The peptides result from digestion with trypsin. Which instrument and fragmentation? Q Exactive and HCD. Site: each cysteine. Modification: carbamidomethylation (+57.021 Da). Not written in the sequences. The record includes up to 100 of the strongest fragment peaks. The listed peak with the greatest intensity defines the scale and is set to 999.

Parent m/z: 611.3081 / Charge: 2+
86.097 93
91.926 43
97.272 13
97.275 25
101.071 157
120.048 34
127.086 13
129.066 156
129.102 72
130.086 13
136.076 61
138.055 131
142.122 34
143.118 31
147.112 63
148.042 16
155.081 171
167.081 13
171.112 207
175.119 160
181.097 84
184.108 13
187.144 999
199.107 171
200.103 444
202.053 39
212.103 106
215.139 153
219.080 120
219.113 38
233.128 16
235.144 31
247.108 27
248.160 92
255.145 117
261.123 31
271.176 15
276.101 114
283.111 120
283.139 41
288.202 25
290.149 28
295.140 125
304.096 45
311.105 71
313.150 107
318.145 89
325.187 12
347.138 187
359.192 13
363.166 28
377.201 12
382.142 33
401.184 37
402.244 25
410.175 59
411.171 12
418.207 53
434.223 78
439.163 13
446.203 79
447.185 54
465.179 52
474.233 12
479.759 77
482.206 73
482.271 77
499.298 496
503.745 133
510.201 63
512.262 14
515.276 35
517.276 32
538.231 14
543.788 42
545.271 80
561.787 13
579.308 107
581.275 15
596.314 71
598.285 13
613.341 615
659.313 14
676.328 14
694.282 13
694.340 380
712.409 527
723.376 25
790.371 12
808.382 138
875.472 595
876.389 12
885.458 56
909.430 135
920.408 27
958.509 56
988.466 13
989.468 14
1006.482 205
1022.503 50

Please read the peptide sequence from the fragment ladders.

For the precursor at m/z 611.3081 in charge state 2+, the neutral mass is 1220.602 Da.

y ions, from the C-terminus, starting at water plus a proton (19.018):
y1 175.119: +156.101 = R
y2 288.202: +113.083 = L/I
y3 402.244: +114.042 = N
y4 499.298: +97.054 = P
y5 613.341: +114.043 = N
y6 712.409: +99.068 = V
y7 875.472: +163.063 = Y
y8 1022.503: +147.031 = M(+15.99)
Last y -> MH+ (whole peptide): 199.11 = a gap, perhaps A + Q

b ions: N-terminus first, starting mass one proton (1.007):
b ion 129.066: +128.059 = a gap, perhaps Q, or A + G
b ion 200.103: +71.037 = A
b ion 347.138: +147.035 = M(+15.99)
b ion 510.201: +163.063 = Y

What the steps support is [128.059 Da]AM[Oxidation]YVNPNLR; they leave the rest open. L stands for leucine or isoleucine, which have the same mass.

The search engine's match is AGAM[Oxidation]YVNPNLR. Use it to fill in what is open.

- AG: calculated 128.059, observed 128.059
The whole peptide comes to 1220.597 Da, against 1220.602 measured.

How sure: secure
Marked peaks:
imm. L/I	86.10
a2	101.07
b2	129.07
imm. Y	136.08
y1	175.12
b3	200.10
y2-NH3	271.18
GAM[Oxidation] internal	276.10
b4-CH4SO	283.14
y2	288.20
PNL internal	325.19
b4	347.14
AM[Oxidation]Y internal	382.14
y3	402.24
M[Oxidation]YV internal	410.18
GAM[Oxidation]Y internal	439.16
b5-CH4SO	446.20
YVNP internal	474.23
a5	482.21
y4-NH3	482.27
y4	499.30
b5	510.20
b6-CH4SO	545.27
precursor-CH4SO++	579.31
y5-NH3	596.31
y5	613.34
b7-CH4SO	659.31
y6	712.41
y7	875.47
y8-CH4SO	958.51
y8	1022.50